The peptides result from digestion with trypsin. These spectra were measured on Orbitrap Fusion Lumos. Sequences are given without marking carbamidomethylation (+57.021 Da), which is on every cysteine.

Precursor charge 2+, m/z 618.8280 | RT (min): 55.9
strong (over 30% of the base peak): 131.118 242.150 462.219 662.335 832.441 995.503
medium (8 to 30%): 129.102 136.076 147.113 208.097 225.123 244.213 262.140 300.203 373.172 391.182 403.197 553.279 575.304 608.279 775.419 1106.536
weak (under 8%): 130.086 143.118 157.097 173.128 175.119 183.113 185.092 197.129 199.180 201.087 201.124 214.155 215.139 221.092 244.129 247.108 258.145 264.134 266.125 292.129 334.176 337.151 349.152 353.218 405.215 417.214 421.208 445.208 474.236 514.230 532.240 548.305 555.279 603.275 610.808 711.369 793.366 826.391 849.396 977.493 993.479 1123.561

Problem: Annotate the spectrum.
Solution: y9 at 995.503; b2 at 242.150; y8 at 832.441; y6 at 662.335; y4 at 462.219; b2-NH3 at 225.123; y1-H2O at 129.102; y2 at 262.140; imm Y at 136.076; y10-H2O²⁺ at 553.279; y10-NH3 at 1106.536; y1 at 147.113; y5 at 575.304; y3 at 391.182; y3-H2O at 373.172; y1-NH3 at 130.086; LS-CO internal at 173.128; LS internal at 201.124; a2 at 214.155; YGLS internal at 421.208; y10 at 1123.561; QY-CO internal at 264.134; y9-H2O at 977.493; YGL internal at 334.176; b3 at 405.215; GLS internal at 258.145; b4-NH3 at 445.208; QYG internal at 349.152; QY internal at 292.129; y2-H2O at 244.129; YG internal at 221.092; AE internal at 201.087; LS-H2O internal at 183.113

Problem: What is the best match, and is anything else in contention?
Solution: IQYGLSIAEDK
Confidence in the match: 0.99
Further peaks fit a co-eluting peptide: HQLDNISAFDYTTQAK/3 at m/z 617.97, with b2 at 266.125; y5 at 548.305; b5 at 608.279; y6 at 711.369; y7 at 826.391